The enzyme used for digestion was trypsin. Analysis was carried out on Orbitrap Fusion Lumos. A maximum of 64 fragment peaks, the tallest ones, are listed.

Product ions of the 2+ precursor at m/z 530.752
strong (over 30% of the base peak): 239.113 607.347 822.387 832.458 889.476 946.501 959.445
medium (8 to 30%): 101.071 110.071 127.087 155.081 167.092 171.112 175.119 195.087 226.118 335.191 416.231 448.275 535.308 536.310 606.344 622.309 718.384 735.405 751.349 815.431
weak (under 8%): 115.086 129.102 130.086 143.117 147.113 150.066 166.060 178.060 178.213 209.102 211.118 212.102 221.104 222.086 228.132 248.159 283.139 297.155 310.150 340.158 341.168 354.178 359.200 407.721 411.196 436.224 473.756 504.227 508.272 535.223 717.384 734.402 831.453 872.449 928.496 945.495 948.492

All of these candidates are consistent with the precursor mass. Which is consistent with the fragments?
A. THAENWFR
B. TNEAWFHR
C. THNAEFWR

Option A. Series b and y, matched ions: 7 for A, 2 for B and 5 for C.

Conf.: 99%
Ion assignments:
m/z 175.119: y1
m/z 622.309: y4
m/z 751.349: y5
m/z 822.387: y6
m/z 959.445: y7
m/z 239.113: b2
m/z 310.150: b3
m/z 221.104: b2-H2O
m/z 535.223: b5-H2O
m/z 211.118: a2
m/z 110.071: Imm-H